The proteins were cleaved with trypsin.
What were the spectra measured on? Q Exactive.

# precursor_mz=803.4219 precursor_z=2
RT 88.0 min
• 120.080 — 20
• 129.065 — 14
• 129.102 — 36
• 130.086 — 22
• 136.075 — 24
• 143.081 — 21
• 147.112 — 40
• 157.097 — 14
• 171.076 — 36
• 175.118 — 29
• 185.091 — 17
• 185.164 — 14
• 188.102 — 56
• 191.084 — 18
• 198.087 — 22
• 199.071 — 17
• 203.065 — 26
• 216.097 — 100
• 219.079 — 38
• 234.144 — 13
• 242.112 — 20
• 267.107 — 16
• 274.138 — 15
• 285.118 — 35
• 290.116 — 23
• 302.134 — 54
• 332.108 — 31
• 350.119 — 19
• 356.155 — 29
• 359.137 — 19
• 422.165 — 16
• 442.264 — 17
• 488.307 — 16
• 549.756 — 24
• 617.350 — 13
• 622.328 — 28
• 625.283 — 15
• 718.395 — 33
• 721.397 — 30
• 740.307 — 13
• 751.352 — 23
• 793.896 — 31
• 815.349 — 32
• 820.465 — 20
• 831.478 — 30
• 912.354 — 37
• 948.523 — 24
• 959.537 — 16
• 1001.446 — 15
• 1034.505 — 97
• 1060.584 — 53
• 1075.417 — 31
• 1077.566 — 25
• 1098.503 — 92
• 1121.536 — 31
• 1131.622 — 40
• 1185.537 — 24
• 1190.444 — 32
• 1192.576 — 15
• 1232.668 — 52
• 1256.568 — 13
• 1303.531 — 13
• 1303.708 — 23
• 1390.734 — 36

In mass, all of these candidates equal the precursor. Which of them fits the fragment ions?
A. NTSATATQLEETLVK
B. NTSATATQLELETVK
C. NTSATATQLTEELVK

Choice C (NTSATATQLTEELVK). Per candidate, the matched b and y ions number 10 for A, 10 for B and 12 for C.

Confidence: 0.99
Ions assigned: y1-H2O = 129.102; y1-NH3 = 130.086; y1 = 147.112; a2 = 188.102; b2-H2O = 198.087; b2-NH3 = 199.071; b2 = 216.097; internal TAT = 274.138; b3-H2O = 285.118; b4-H2O = 356.155; y4 = 488.307; y5 = 617.350; y6 = 718.395; y7 = 831.478; y8 = 959.537; y9 = 1060.584; y10 = 1131.622; y11 = 1232.668; y12 = 1303.708; y13 = 1390.734
Likely co-fragmented peptide: MSMASPSVGSM[Oxidation]FMAR, 2+, precursor 803.35. Ions: y1 = 175.118; b2 = 219.079; b3 = 350.119; y7 = 815.349; y9 = 1001.446; y10 = 1098.503; y11 = 1185.537; y12 = 1256.568